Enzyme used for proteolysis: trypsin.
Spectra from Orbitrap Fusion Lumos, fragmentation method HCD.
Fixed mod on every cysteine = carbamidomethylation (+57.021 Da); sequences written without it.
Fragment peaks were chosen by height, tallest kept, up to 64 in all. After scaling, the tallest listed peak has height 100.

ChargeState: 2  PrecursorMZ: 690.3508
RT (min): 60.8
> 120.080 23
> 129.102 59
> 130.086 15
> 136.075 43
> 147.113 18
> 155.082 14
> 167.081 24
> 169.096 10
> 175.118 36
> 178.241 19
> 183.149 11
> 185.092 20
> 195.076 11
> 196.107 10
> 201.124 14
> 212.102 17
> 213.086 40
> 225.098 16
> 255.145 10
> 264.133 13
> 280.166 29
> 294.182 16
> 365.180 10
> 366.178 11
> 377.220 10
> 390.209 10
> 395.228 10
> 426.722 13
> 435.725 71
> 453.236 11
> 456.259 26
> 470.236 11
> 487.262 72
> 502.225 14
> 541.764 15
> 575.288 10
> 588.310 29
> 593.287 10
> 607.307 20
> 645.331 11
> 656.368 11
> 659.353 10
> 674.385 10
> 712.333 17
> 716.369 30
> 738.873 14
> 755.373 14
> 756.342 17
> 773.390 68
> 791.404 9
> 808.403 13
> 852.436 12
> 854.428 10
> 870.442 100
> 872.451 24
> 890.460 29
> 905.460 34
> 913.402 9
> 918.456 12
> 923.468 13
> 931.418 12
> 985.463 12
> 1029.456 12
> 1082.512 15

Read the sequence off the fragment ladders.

Neutral precursor mass: 1378.687 Da, from m/z 690.3508 at charge 2+.

y-ion ladder, read starting at the C-terminus, from H2O plus a proton (19.018):
y1 175.118: +156.100 = R
y ion 390.209: +215.091 = a gap that may be N + T, or Q + S (this step gives no order)
y ion 487.262: +97.053 = P
y ion 588.310: +101.048 = T
y ion 659.353: +71.043 = A
y ion 716.369: +57.016 = G
y ion 773.390: +57.021 = G
y ion 870.442: +97.052 = P
y ion 985.463: +115.021 = D
y ion 1082.512: +97.049 = P
Whole peptide (MH+) minus the last y ion: 297.18 = an open gap

Reading the b ions from the N-terminus, with a proton (1.007) as the start:
b ion 395.228: +394.221 = an open gap
b ion 607.307: +212.079 = a gap that may be D + P (this step gives no order)

So far the sequence reads {297.18}PDPGGATP{215.091}R, with masses in place of the unread parts.

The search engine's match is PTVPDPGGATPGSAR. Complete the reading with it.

PTV weighs 297.169, for the gap of 297.18.
GSA weighs 215.091, for the gap of 215.091.
The whole peptide comes to 1378.684 Da, against 1378.687 measured.

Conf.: 99%
Explained peaks: 155.082 = int PG; 175.118 = y1; 185.092 = int PD-28; 201.124 = int TV; 212.102 = int PGG; 213.086 = int PD; 280.166 = b3-18; 377.220 = b4-18; 390.209 = y4; 395.228 = b4; 426.722 = y10-18(2+); 435.725 = y10(2+); 470.236 = y5-17; 487.262 = y5; 541.764 = y12(2+); 588.310 = y6; 607.307 = b6; 659.353 = y7; 716.369 = y8; 755.373 = y9-18; 773.390 = y9; 852.436 = y10-18; 870.442 = y10; 985.463 = y11; 1082.512 = y12